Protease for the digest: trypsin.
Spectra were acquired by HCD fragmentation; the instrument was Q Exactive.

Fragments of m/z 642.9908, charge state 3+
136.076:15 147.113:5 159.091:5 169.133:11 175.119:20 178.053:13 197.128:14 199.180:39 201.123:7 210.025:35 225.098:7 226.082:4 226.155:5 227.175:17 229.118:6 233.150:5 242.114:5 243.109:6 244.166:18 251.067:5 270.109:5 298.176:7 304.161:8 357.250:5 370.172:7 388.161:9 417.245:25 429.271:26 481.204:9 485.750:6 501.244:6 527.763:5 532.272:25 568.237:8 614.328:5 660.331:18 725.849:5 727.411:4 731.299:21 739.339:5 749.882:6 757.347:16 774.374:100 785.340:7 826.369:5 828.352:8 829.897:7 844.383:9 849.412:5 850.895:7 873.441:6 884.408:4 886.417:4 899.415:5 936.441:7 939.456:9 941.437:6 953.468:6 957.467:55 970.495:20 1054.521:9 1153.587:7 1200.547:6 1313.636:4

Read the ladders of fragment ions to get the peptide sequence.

Precursor: m/z 642.9908; charge: 3+; neutral mass: 1925.951 Da.

y ions: C-terminus first, starting mass water plus a proton (19.018):
y1 175.119: +156.101 = R
y2 304.161: +129.042 = E
y3 417.245: +113.084 = L/I
y4 532.272: +115.027 = D
y5 660.331: +128.059 = Q
y6 774.374: +114.043 = N
y7 873.441: +99.067 = V
y8 970.495: +97.054 = P
y10 1200.547: +230.052 = possibly D + D
y11 1313.636: +113.089 = L/I
Subtracting the last y ion from MH+: 613.32 = a stretch that the mass alone does not identify

b series (read from the N-terminus; start 1.007, a proton):
b2 227.175: +226.168 = possibly L/I + L/I
b? 614.328: +387.153 = a stretch that the mass alone does not identify
b? 727.411: +113.083 = L/I
b? 957.467: +230.056 = possibly D + D
b? 1054.521: +97.054 = P
b? 1153.587: +99.066 = V

What the steps support is (226.168 Da)(387.153 Da)L(230.056 Da)PVNQDLER; they leave the rest open. Read L as L or I.

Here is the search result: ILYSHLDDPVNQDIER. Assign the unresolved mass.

IL accounts for the 226.168 gap (calc. 226.168).
YSH accounts for the 387.153 gap (calc. 387.154).
DD accounts for the 230.056 gap (calc. 230.054).
The peptide's calculated mass is 1925.948 Da.

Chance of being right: 99%
Identified fragments: y6 at 774.374 | b8 at 957.467 | a2 at 199.180 | y3 at 417.245 | y4 at 532.272 | y8 at 970.495 | y1 at 175.119 | y5 at 660.331 | b2 at 227.175 | y6-NH3 at 757.347 | immonium Y at 136.076 | PV internal at 197.128 | PV-CO internal at 169.133 | HLDD internal at 481.204 | b9 at 1054.521 | b8-H2O at 939.456 | YSH internal at 388.161 | y2 at 304.161 | SH internal at 225.098 | LD-CO internal at 201.123 | b10 at 1153.587 | y14++ at 850.895 | LD internal at 229.118 | y7 at 873.441 | y8-NH3 at 953.468 | y8++ at 485.750 | LYSH internal at 501.244 | NQ internal at 243.109 | y10 at 1200.547 | b5 at 614.328 | y12++ at 725.849 | b9++ at 527.763 | y11 at 1313.636 | b6 at 727.411